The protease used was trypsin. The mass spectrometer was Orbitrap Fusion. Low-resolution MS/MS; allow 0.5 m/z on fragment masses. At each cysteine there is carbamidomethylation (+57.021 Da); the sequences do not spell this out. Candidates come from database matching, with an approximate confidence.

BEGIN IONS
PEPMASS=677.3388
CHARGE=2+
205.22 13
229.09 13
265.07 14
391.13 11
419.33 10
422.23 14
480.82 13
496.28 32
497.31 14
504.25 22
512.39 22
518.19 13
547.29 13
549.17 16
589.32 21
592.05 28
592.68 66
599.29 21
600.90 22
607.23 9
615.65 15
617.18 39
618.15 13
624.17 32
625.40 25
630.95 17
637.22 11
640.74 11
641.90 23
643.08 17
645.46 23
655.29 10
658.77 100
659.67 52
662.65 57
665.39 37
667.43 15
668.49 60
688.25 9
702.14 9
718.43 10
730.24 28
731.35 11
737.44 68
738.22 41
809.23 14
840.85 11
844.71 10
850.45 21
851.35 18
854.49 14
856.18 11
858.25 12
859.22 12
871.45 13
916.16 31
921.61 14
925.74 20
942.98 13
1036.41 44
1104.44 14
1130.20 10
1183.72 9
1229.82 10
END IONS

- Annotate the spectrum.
  496.28 → y4
624.17 → y5 +Q
737.44 → y6 +I
850.45 → y7 +I
921.61 → y8 +A
1036.41 → y9 +D
1183.72 → y10 +M[Oxidation]
592.68 → y10^2+
504.25 → b5
617.18 → b6 +I
730.24 → b7 +I
858.25 → b8 +Q
422.23 → y3-NH3
607.23 → y5-NH3
599.29 → b6-H2O
668.49 → precursor-H2O^2+
497.31 → y4 13C
618.15 → b6 13C
731.35 → b7 13C

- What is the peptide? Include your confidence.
  VAM[Oxidation]DAIIQGYEK (confidence 99%)

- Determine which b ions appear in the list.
  b5, b6, b7 and b8.